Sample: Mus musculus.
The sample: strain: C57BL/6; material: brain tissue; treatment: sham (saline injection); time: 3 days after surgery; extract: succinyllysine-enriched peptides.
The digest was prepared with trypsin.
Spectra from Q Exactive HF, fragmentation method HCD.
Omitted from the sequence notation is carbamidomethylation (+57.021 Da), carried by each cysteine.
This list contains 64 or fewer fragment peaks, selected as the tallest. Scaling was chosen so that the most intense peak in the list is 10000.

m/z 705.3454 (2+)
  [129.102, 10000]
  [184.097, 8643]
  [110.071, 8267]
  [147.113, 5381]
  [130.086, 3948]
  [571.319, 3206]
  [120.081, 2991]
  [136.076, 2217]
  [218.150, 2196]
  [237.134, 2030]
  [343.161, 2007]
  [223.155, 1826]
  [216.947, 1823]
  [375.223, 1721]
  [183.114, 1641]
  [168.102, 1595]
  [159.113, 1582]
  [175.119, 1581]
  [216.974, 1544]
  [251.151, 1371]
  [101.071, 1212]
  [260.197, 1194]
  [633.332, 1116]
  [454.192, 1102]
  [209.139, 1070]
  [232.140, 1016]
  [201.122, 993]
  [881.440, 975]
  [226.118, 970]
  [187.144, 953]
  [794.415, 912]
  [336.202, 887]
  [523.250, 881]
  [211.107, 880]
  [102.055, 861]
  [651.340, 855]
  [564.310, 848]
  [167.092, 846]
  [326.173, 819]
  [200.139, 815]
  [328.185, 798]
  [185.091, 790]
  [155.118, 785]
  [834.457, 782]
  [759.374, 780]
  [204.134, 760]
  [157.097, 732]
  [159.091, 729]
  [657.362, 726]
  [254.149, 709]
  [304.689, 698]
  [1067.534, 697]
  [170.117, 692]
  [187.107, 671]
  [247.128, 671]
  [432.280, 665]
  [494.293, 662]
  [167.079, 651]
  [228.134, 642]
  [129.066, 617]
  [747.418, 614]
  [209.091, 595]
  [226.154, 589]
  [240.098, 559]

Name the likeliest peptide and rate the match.
#1 K[Succinyl]NWSHYSFLK (99%)

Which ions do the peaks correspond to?
110.071 (imm H), 120.081 (imm F), 129.102 (y_1-H2O), 130.086 (y_1-NH3), 136.076 (imm Y), 147.113 (y_1), 159.091 (imm W), 201.122 (a_1), 260.197 (y_2), 343.161 (b_2), 494.293 (y_4), 657.362 (y_5), 794.415 (y_6), 881.440 (y_7), 1067.534 (y_8)

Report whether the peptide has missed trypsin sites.
None.